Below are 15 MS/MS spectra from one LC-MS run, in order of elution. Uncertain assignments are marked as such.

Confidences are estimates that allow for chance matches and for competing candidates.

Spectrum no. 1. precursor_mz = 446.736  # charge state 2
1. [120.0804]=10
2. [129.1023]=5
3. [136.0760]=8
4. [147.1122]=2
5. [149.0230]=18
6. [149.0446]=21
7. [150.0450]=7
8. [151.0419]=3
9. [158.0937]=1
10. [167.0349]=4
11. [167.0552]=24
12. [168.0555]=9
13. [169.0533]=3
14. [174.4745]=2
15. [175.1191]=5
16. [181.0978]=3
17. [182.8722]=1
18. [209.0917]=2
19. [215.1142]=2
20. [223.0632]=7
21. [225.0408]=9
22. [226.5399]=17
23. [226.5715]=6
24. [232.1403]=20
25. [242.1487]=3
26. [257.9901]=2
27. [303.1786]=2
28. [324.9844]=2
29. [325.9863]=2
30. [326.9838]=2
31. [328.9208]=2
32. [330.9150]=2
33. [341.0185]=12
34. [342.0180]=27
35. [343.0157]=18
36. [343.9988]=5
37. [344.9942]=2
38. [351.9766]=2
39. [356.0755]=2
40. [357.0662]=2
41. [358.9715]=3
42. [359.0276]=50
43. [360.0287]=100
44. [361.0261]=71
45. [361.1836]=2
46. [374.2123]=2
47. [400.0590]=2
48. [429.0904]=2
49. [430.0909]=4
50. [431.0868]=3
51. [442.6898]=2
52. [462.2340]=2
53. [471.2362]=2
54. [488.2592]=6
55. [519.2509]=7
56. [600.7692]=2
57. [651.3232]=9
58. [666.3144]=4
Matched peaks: 136.08 imm(Y) | 158.09 y1-NH3 | 175.12 y1 | 215.11 y2-NH3 | 232.14 y2 | 242.15 b3 | 303.18 y3 | 374.21 y4 | 471.24 y5-NH3 | 488.26 y5 | 519.25 b5 | 651.32 y6
Rank 1: AGLYNAAGR [fairly high, 90%]
Explained intensity: 12%
Termini: one end was not made by the enzyme
Order not fixed by the main ion series: A1-L3

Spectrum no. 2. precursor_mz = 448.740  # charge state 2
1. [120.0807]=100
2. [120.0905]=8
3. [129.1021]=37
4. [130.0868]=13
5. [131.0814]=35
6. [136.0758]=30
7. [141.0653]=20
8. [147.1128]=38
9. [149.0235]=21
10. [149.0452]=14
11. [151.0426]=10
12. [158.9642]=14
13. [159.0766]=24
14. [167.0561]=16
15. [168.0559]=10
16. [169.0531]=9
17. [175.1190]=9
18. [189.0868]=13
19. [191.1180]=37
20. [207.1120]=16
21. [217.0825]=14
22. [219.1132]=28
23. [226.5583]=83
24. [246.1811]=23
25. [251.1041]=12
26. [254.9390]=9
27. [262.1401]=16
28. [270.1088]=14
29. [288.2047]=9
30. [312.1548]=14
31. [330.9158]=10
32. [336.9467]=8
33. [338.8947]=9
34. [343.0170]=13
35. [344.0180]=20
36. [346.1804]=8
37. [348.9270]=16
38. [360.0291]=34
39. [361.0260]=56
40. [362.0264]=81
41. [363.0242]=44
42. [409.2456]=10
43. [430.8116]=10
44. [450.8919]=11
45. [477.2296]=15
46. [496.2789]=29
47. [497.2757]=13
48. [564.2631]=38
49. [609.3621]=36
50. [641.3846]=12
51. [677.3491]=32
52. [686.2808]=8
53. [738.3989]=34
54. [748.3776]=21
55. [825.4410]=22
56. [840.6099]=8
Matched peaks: 129.10 y1-H2O | 130.09 y1-NH3 | 131.08 a2 | 136.08 imm(Y) | 141.07 b2-H2O | 147.11 y1 | 159.08 b2 | 246.18 y2 | 270.11 b3-H2O | 409.25 y3 | 496.28 y4 | 609.36 y5 | 738.40 y6 | 825.44 y7
Rank 1: ASELSYVK [high, 99%]
Explained intensity: 28%
Termini: one end was not made by the enzyme
Order not fixed by the main ion series: none

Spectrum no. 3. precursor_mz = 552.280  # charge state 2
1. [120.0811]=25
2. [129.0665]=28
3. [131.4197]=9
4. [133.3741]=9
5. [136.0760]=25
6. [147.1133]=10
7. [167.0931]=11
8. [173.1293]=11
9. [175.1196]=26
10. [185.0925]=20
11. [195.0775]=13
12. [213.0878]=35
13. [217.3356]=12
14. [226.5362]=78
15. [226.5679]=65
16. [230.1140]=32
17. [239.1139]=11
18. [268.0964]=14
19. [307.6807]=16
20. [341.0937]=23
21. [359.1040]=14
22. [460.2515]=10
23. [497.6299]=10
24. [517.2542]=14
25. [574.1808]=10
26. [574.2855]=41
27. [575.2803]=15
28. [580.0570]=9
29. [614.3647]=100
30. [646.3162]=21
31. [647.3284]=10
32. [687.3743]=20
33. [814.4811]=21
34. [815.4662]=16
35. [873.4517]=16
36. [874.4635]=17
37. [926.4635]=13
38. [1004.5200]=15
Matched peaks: 147.11 y1 | 213.09 b2-NH3 | 230.11 b2 | 574.29 y6 | 687.37 y7 | 873.45 y8
Rank 1: TQWLGPESGK isolated at M+1 [high, 99%]
Explained intensity: 18%
Order not fixed by the main ion series: T1-Q2, G5-G9

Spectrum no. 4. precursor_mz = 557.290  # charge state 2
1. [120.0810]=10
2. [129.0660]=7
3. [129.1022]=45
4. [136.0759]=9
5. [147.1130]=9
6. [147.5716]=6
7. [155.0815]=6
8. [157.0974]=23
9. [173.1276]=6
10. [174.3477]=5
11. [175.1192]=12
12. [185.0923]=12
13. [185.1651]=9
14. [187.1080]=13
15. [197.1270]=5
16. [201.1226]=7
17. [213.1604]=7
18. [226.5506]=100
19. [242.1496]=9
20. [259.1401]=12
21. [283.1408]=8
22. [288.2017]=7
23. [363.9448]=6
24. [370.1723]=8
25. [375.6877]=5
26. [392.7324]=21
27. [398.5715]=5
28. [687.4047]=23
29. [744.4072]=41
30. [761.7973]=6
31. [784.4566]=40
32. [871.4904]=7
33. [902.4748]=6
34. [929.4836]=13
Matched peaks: 157.10 a2 | 175.12 y1 | 185.09 b2 | 283.14 PGQ internal | 288.20 y2 | 370.17 b4 | 744.41 y6 | 929.48 y8
Rank 1: SPGQPVMELR [medium, 75%]; or something unlisted [very low, 25%]

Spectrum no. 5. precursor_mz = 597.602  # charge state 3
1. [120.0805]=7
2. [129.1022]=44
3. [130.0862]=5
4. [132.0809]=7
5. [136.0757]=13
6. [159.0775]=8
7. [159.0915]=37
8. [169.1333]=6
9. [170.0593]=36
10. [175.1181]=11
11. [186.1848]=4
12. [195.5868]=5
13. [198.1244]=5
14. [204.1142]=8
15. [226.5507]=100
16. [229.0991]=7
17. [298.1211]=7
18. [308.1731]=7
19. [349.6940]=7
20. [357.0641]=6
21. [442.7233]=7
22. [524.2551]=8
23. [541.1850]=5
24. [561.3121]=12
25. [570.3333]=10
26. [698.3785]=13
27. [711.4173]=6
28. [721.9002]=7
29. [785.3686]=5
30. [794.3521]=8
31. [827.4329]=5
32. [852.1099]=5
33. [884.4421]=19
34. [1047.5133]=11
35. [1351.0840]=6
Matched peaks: 136.08 imm(Y) | 159.09 imm(W) | 175.12 y1 | 298.12 b2-NH3 | 349.69 y5^2 | 442.72 y7^2 | 524.26 y8^2 | 561.31 y4 | 698.38 y5 | 794.35 y13-NH3^2 | 827.43 y6 | 884.44 y7 | 1047.51 y8
Rank 1: WQEGNEYGEHC[Carbamidomethyl]LLR [low, 40%]; or something unlisted [low, 60%]

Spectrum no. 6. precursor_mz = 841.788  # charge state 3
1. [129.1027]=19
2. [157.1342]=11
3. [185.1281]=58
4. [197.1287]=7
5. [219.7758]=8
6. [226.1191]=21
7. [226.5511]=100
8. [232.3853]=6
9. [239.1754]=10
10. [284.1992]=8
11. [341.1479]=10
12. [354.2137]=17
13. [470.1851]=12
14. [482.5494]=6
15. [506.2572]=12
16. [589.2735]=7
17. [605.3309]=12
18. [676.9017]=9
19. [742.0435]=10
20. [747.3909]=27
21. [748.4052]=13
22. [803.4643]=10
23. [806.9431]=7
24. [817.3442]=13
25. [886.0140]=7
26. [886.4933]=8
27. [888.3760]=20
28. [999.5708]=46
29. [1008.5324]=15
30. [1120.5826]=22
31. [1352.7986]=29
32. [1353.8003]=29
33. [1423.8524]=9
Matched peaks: 129.10 y1-H2O | 157.13 a2 | 185.13 b2 | 284.20 b3 | 341.15 PQD internal | 354.21 PQK internal | 506.26 y6 | 605.33 y7 | 676.90 y14^2 | 747.39 y22^3 | 803.46 y9 | 999.57 y11 | 1120.58 y22^2 | 1352.80 y14 | 1353.80 y14 isotope | 1423.85 y15
Rank 1: LAVPQDEFEAAPQKPVVVVTGGSGK [fairly high, 90%]
Explained intensity: 55%
Termini: one end was not made by the enzyme
Order not fixed by the main ion series: L1-A2, P4-A10, P12-K14, P15-V16, T20-K25

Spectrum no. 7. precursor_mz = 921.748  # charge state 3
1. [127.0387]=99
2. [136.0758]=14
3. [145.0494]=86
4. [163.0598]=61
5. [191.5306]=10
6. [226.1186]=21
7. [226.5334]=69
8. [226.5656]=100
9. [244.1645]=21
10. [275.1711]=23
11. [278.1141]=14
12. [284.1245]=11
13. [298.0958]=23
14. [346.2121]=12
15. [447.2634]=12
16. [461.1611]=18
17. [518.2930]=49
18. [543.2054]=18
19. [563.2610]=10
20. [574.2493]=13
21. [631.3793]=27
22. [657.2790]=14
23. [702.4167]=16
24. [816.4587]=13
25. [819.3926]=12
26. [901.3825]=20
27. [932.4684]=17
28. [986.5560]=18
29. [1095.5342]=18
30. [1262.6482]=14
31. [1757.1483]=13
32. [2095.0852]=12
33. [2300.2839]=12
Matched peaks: 136.08 imm(Y) | 244.16 y2 | 298.10 b2 | 461.16 b3 | 574.25 b4 | 657.28 b5-H2O | 819.39 y7 | 901.38 b7 | 932.47 y8 | 1095.53 y9
Rank 1: C[Carbamidomethyl]HYITPEPADGSDPQYIEVD[Methyl]SMPK [very low, 25%]; or C[Carbamidomethyl]HYITPEPADGSDPQYIE[Methyl]VDSMPK [very low, 15%]; or something unlisted [low, 60%]
Same sequence; the site is what is uncertain.

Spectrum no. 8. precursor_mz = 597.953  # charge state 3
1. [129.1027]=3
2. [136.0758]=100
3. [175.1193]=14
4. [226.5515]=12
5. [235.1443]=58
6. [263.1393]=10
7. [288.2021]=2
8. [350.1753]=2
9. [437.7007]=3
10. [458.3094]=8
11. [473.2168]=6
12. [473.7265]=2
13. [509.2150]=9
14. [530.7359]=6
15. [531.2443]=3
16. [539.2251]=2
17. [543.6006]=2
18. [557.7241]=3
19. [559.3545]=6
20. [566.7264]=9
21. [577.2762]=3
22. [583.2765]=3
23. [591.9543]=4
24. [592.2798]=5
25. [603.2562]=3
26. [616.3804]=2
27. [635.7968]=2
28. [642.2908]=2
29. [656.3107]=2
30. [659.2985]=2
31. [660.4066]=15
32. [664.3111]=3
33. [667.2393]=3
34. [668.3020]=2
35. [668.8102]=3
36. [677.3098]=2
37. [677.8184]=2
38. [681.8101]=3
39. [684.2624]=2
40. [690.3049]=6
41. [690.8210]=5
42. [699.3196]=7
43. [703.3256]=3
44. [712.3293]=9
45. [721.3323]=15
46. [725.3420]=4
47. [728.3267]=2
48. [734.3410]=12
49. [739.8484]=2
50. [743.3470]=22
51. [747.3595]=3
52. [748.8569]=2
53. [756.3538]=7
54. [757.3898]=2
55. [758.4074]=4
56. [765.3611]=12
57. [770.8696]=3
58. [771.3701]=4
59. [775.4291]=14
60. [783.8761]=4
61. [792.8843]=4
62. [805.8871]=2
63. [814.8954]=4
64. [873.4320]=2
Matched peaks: 136.08 imm(Y) | 175.12 y1 | 235.14 a2 | 263.14 b2 | 288.20 y2 | 350.18 b3 | 458.31 y4 | 543.60 y16^3 | 559.35 y5 | 591.95 parent-H2O^3 | 592.28 parent-NH3^3 | 635.80 y12^2 | 660.41 y6 | 677.82 y13-NH3^2 | 756.35 y15-H2O^2 | 765.36 y15^2 | 805.89 y16-H2O^2 | 814.90 y16^2
Rank 1: YVSATGATLDDTTGLLR, carrying a calcium ion in place of two protons (+37.947 Da) at an undetermined site [fairly high, 85%]; or something unlisted [very low, 15%]

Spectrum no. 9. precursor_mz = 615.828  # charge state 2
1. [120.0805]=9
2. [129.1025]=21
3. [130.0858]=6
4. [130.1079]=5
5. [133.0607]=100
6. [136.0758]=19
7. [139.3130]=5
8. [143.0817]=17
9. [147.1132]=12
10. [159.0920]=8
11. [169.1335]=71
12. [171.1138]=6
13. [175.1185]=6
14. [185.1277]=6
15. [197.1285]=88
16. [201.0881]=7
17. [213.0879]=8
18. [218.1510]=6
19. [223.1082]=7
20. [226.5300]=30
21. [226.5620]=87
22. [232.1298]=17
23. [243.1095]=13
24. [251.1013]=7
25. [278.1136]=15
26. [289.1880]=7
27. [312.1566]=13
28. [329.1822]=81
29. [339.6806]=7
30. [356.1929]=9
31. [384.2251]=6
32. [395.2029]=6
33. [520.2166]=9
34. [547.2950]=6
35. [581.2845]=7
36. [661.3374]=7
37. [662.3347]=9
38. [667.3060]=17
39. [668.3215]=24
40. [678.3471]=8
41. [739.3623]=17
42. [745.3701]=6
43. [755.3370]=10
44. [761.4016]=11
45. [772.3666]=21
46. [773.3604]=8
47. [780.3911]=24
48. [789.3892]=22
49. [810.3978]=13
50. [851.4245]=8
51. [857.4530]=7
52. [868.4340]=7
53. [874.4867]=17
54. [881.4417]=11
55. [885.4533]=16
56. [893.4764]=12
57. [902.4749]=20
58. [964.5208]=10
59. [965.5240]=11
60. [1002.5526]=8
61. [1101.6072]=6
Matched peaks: 133.06 y1 | 136.08 imm(Y) | 171.11 b2 | 232.13 y2 | 312.16 y3-NH3 | 329.18 y3 | 356.19 NQL internal | 384.23 b4 | 520.22 NYNQ internal | 547.30 b5 | 661.34 b6 | 772.37 b7-NH3 | 789.39 b7 | 885.45 b8-NH3 | 902.47 b8
Rank 1: LGVNYNQLPVN [high, 99%]
Explained intensity: 33%
Termini: one end was not made by the enzyme
Order not fixed by the main ion series: L1-G2, V3-N4

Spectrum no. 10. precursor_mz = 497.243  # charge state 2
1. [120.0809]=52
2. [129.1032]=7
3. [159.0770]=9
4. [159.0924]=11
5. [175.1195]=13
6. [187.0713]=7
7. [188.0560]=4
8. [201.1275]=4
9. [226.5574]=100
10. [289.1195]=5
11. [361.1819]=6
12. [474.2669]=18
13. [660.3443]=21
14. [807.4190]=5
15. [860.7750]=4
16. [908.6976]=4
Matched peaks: 120.08 imm(F) | 159.08 a2 | 159.09 imm(W) | 175.12 y1 | 187.07 b2 | 361.18 y3 | 474.27 y4 | 660.34 y5 | 807.42 y6
Rank 1: DAFWLADR [high, 99%]
Explained intensity: 53%
Termini: one end was not made by the enzyme
Order not fixed by the main ion series: D1-A2, A6-D7

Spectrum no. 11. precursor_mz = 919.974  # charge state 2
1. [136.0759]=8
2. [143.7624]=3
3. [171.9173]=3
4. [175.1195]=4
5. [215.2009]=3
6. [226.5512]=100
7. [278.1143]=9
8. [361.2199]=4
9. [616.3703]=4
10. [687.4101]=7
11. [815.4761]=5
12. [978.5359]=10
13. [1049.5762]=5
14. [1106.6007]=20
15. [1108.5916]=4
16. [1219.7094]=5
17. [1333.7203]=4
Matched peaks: 136.08 imm(Y) | 175.12 y1 | 278.11 b2 | 361.22 y3 | 616.37 y6 | 687.41 y7 | 815.48 y8 | 978.54 y9 | 1049.58 y10 | 1106.60 y11 | 1333.72 y13
Rank 1: YNLDNLGAYQAAALSVR [high, 99%]
Explained intensity: 40%
Termini: one end was not made by the enzyme
Order not fixed by the main ion series: Y1-N2, L3-D4, N5-L6, A12-L14, S15-V16

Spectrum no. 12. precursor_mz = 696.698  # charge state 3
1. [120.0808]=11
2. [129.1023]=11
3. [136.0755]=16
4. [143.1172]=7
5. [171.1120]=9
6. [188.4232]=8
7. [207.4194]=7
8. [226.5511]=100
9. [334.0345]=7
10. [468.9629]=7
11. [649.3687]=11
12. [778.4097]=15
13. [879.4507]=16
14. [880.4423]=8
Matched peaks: 120.08 imm(F) | 143.12 a2 | 171.11 b2 | 649.37 y5 | 778.41 y6 | 879.45 y7
Rank 1: AVVAHQLTNC[Carbamidomethyl]LTEIFVDR isolated at M+2 [low, 60%]; or something unlisted [low, 40%]

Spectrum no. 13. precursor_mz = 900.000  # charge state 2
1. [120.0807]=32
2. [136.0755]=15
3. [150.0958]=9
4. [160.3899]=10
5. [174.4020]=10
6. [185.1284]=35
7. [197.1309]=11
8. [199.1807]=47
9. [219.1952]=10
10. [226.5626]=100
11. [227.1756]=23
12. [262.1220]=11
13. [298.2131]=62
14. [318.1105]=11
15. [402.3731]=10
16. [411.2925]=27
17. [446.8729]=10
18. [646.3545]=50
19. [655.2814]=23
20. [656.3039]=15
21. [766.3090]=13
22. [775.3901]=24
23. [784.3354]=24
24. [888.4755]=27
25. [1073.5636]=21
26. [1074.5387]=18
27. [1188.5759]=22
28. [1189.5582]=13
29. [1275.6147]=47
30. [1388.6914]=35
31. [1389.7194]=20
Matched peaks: nothing assigned
Rank 1: unknown

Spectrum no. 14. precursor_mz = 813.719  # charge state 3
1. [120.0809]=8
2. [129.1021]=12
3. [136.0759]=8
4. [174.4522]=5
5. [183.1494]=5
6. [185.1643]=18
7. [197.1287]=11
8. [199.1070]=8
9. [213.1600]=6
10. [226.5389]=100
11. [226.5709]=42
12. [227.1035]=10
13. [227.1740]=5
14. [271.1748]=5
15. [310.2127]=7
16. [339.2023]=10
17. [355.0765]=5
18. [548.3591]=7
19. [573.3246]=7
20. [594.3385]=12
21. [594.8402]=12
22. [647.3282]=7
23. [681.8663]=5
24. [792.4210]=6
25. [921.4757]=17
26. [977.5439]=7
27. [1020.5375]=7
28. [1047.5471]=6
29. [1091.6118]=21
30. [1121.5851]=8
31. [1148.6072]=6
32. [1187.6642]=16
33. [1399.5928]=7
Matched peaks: 120.08 imm(F) | 185.16 a2 | 213.16 b2 | 271.17 y2-NH3 | 548.36 y4 | 792.42 y6 | 921.48 y7 | 1020.54 y8 | 1121.59 y9
Rank 1: VLGGADKDEDGMETVEEDIFLR isolated at M+1 [fairly high, 90%]
Explained intensity: 20%
Order not fixed by the main ion series: V1-L2, G3-E13, E17-D18, I19-R22

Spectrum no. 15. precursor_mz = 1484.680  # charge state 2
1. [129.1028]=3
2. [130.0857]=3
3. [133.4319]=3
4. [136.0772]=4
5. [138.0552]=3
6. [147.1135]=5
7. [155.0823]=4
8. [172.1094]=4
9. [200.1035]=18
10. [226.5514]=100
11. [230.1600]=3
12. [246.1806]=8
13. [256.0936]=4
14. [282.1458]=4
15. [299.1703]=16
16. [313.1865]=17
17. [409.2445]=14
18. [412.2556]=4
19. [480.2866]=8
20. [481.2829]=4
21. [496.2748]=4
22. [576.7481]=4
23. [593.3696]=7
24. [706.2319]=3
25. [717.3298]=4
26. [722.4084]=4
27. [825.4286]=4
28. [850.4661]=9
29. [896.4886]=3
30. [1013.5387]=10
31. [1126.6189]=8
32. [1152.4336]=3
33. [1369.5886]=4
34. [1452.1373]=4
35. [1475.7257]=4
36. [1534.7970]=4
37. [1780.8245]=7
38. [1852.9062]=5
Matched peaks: 129.10 y1-H2O | 130.09 y1-NH3 | 136.08 imm(Y) | 147.11 y1 | 172.11 a2 | 200.10 b2 | 246.18 y2 | 282.15 b3-NH3 | 299.17 b3 | 409.24 y3 | 412.26 b4 | 480.29 y4 | 481.28 b5-H2O | 593.37 y5 | 722.41 y6 | 850.47 y7 | 1013.54 y8 | 1126.62 y9 | 1780.82 y14
Rank 1: QAVLSETGGGDTASC[Carbamidomethyl]DEYLYQELAYVK isolated at M+1 [high, 99%]
Explained intensity: 44%
Order not fixed by the main ion series: Q1-A2, S5-A13, S14-Y18

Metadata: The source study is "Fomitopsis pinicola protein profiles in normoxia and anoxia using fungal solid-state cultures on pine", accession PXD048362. The sample material stems from Fomitopsis pinicola. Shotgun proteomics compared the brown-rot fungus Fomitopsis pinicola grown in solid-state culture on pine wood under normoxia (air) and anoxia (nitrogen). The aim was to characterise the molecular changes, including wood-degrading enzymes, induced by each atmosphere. Proteolysis: trypsin. Instrument used: Orbitrap Exploris 480.